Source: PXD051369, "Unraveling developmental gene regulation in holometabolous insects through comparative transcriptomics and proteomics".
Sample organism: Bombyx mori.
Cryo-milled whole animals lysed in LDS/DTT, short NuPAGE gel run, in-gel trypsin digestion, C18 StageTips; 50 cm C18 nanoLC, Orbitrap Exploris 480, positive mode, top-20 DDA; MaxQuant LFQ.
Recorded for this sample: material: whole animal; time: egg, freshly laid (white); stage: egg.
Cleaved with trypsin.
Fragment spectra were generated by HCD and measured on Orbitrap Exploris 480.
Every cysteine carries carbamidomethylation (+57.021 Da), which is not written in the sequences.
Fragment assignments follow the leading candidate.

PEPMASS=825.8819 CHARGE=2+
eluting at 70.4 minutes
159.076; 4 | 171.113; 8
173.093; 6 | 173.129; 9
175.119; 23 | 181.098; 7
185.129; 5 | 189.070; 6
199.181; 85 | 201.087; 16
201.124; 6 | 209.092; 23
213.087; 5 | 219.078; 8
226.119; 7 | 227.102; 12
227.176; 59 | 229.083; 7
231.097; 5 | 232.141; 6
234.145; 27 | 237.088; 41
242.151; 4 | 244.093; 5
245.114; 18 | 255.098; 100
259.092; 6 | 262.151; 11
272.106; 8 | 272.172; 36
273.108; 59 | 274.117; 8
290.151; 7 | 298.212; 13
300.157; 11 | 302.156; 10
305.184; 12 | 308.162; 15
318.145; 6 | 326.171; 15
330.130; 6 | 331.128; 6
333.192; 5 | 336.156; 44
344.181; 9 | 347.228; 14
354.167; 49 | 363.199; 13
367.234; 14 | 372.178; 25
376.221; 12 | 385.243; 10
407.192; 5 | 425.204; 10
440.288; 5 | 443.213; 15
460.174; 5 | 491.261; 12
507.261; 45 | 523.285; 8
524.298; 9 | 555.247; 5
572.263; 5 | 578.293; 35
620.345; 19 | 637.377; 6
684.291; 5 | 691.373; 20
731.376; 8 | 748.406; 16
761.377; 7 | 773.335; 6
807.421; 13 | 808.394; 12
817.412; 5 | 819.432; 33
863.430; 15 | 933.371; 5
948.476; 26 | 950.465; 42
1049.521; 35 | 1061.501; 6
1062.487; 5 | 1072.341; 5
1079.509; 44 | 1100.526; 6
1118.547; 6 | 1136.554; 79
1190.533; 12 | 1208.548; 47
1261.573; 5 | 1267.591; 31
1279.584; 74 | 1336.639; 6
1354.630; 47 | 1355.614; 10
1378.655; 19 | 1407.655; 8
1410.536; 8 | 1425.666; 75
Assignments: 234.145 = y2; 347.228 = y3; 507.261 = y4; 620.345 = y5; 748.406 = y6; 863.430 = y7; 950.465 = y8; 1079.509 = y9; 1208.548 = y10; 1279.584 = y11; 1378.655 = y12; 273.108 = b2; 372.178 = b3; 443.213 = b4; 572.263 = b5; 731.376 = y6-NH3; 1061.501 = y9-H2O; 1062.487 = y9-NH3; 1190.533 = y10-H2O; 1261.573 = y11-H2O; 255.098 = b2-H2O; 354.167 = b3-H2O; 425.204 = b4-H2O; 245.114 = a2; 344.181 = a3; 300.157 = int. VAE; 330.130 = int. AEE; 331.128 = int. SDQ
Putative IDs:
* [Acetyl]-ETVAEESDQLCLSK, 85%
Calculated mass: 1649.7454 Da; Share of listed intensity explained: 38%; Backbone bonds with an ion: 11 of 13; Measured neutral mass: 1649.749 Da